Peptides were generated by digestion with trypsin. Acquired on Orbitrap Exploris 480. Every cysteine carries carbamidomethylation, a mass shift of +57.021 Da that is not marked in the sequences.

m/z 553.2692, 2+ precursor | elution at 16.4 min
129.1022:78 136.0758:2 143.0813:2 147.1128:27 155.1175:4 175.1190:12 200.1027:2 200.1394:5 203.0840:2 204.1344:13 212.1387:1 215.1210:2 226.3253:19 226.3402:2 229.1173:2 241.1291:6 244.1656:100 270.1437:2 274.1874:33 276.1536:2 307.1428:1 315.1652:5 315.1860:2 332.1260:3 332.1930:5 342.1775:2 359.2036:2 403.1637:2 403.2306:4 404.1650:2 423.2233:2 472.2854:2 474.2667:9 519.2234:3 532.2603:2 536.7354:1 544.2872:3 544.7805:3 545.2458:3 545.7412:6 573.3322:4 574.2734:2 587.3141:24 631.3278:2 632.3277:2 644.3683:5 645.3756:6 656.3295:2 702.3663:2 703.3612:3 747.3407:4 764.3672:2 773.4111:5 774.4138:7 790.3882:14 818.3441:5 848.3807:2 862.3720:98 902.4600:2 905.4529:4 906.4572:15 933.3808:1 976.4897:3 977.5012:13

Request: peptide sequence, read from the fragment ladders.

Precursor neutral mass is 1104.524 Da (m/z 553.2692, charge state 2+).

y ladder from the C-terminus, baseline water + proton = 19.018:
y1 147.1128: +128.0950 = K
y2 244.1656: +97.0528 = P
y4 519.2234: +275.0578 = a gap (could be C(+57.02) + D, in either order)
y? 848.3807: +329.1573 = a gap (residues unknown)
Final y -> MH+: 257.15 = a gap (could be E + K, or R + T, in either order)

b series read N-terminus first; origin at a proton (1.007):
b? 359.2036: +358.1963 = a gap (residues unknown)
b? 472.2854: +113.0818 = L/I
b? 587.3141: +115.0287 = D
b? 747.3407: +160.0266 = C(+57.02)
b? 862.3720: +115.0313 = D
Step from the final b ion to the whole peptide (MH+ - H2O): 225.15 = a gap (could be K + P, in either order)

The complement of y 848.3807 lies 101.05 from b 359.2036: T

Putting the steps together: [257.15 Da]TLDCDPK. This is not a full sequence. Each L may be isoleucine.

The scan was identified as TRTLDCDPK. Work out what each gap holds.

- TR: calculated 257.149, observed 257.15
Whole peptide: calculated 1104.523 Da, measured 1104.524.

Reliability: firm, 99%
Assigned peaks:
147.1128 → y1
244.1656 → y2
519.2234 → y4
848.3807 → y7
359.2036 → b3
472.2854 → b4
587.3141 → b5
747.3407 → b6
862.3720 → b7
129.1022 → y1-H2O
241.1291 → b2-NH3
342.1775 → b3-NH3
229.1173 → internal LD
Likely also present: KAMEAVAAQGK [z=2] - b2 200.1394, y2 204.1344, y3 332.1930, y4 403.2306, y5 474.2667, y6 573.3322, y7 644.3683, y8 773.4111